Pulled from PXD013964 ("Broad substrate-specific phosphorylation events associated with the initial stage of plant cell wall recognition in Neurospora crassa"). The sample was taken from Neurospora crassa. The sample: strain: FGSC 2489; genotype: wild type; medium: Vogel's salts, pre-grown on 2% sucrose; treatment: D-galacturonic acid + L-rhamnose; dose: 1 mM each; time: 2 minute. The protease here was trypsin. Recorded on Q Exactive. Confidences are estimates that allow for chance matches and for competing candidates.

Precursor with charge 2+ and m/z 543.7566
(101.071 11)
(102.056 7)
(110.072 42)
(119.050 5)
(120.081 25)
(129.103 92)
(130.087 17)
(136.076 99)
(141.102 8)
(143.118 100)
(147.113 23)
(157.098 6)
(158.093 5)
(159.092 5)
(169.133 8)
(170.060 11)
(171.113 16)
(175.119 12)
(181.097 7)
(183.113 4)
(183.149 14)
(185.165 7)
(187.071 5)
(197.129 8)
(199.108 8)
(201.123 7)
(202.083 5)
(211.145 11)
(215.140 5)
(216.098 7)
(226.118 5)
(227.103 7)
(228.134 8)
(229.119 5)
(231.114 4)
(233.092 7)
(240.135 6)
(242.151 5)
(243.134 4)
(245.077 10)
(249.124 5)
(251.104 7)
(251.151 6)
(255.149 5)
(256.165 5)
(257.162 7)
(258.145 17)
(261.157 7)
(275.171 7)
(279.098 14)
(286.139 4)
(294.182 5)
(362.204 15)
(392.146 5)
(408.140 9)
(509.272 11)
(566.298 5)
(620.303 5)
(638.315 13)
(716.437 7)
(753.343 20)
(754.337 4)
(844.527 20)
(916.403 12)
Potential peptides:
#1 GIYDEFSQK 99%
Molecular formula: C49H71N11O17
Monoisotopic mass: 1085.5029 Da
Error: -3.9 ppm
Intensity explained: 64%
Backbone bonds with an ion: 7 of 8
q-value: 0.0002
Protein: Succinate-semialdehyde dehydrogenase (NCU00936, V5IQD0)
Organism: Neurospora crassa
Neutral mass: 1085.499 Da
Order not shown by the fragments: G1-I2
Marked peaks:
101.071 Imm-Q
102.056 Imm-E
120.081 Imm-F
129.103 y1-H2O
130.087 y1-NH3
136.076 Imm-Y
143.118 a2
147.113 y1
171.113 b2
216.098 internal-SQ
245.077 internal-DE
251.104 internal-YD-CO
257.162 y2-H2O
258.145 y2-NH3
275.171 y2
279.098 internal-YD
362.204 y3
392.146 internal-DEF
408.140 internal-YDE
509.272 y4
620.303 y5-H2O
638.315 y5
753.343 y6
916.403 y7